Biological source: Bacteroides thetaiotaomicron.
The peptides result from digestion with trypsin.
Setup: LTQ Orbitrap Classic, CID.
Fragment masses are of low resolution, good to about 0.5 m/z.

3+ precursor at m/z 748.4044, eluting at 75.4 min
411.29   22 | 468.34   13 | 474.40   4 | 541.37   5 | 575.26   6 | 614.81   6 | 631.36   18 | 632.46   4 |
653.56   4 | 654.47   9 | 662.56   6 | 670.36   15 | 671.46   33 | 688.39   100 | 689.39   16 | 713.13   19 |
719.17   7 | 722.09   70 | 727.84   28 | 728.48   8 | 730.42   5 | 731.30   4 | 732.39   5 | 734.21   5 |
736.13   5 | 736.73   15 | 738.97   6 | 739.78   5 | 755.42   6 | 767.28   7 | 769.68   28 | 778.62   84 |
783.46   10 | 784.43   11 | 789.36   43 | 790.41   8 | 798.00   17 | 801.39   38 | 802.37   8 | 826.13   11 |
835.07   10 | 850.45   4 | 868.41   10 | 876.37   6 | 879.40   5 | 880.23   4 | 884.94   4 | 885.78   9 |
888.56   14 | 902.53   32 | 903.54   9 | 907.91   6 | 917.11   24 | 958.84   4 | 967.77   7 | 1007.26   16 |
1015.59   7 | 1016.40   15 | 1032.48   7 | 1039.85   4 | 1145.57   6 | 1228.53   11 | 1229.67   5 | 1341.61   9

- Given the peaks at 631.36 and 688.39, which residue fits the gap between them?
  That is a gap of 57.03, so it matches glycine (G) (residue mass 57.02).

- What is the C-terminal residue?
  K, lysine.

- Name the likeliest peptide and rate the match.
  IVNFTIIPGSDAIITGYGTYK (98%)

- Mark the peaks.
  * 411.29 = y3
* 468.34 = y4
* 474.40 = b4
* 575.26 = b5
* 614.81 = b12²⁺
* 631.36 = y5
* 632.46 = y5 M+1
* 662.56 = b13-H2O²⁺
* 670.36 = y6-H2O or b6-H2O
* 671.46 = b13²⁺
* 688.39 = y6
* 689.39 = y6 M+1
* 713.13 = y14-H2O²⁺
* 722.09 = y14²⁺
* 727.84 = b14²⁺
* 769.68 = b15-H2O²⁺ or y15-H2O²⁺
* 778.62 = y15²⁺ or b15²⁺
* 783.46 = b7-H2O
* 784.43 = b7-NH3
* 789.36 = y7
* 790.41 = y7 M+1
* 798.00 = b16-H2O²⁺
* 801.39 = b7
* 802.37 = b7 M+1
* 826.13 = y16-H2O²⁺
* 835.07 = y16²⁺
* 885.78 = y17²⁺
* 888.56 = b17²⁺
* 902.53 = y8
* 903.54 = y8 M+1
* 917.11 = b18²⁺
* 967.77 = b19²⁺
* 1007.26 = y19-H2O²⁺
* 1015.59 = y9
* 1016.40 = y19²⁺